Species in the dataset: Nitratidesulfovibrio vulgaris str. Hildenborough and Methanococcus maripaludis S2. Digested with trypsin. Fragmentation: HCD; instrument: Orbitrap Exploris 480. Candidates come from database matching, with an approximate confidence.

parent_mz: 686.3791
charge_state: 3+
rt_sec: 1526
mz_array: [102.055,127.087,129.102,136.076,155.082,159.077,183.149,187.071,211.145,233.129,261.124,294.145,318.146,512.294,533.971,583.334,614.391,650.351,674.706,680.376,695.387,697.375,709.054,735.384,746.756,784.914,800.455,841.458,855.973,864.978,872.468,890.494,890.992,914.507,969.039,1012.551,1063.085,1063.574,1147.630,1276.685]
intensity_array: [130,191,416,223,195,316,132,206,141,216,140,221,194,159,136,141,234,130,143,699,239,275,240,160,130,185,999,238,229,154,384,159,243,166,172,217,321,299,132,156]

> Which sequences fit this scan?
{"QTVEPIIEFKEEPKIEK": "firm"}

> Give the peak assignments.
mz,ion
614.391,y5
872.468,y7
1147.630,y9
1276.685,y10
695.387,y11^2
800.455,y13^2
864.978,y14^2
914.507,y15^2
129.102,y1-18
855.973,y14-18^2
650.351,b6-18
680.376,prec-18^3
102.055,imm. E